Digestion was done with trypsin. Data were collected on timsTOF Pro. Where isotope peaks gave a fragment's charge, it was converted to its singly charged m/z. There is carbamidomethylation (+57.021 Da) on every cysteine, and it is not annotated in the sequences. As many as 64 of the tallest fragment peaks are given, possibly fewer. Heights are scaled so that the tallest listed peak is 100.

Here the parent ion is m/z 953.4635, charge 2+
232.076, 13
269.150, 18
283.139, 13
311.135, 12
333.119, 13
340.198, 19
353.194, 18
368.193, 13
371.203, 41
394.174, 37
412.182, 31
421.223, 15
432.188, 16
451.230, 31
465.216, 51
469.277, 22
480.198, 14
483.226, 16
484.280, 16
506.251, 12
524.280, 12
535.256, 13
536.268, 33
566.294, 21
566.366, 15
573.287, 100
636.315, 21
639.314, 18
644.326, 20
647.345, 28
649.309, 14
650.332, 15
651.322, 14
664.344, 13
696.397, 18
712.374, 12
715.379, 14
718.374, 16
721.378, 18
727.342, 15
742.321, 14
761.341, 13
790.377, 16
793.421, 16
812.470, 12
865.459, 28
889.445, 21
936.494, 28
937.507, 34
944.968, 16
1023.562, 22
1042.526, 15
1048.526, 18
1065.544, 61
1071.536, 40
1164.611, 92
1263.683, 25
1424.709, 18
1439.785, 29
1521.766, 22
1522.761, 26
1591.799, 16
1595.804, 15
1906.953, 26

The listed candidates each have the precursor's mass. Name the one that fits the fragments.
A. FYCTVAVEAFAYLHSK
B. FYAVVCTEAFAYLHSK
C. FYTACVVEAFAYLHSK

Option: C; peptide: FYTACVVEAFAYLHSK. The b and y ions that match come to 11 for A, 9 for B and 14 for C.

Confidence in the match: 99%
Peaks accounted for: 1164.61 -> y10; 1065.54 -> y9; 465.22 -> b4-H2O; 371.20 -> y3; 394.17 -> b3-H2O; 412.18 -> b3; 936.49 -> y8; 647.35 -> y5; 865.46 -> y7; 1263.68 -> y11; 1048.53 -> y9-NH3; 353.19 -> y3-H2O; 944.97 -> parent-NH3^2; 484.28 -> y4; 432.19 -> int. TACV; 483.23 -> b4; 718.37 -> y6; 1595.80 -> y14; 742.32 -> b6; 283.14 -> a2; 311.14 -> b2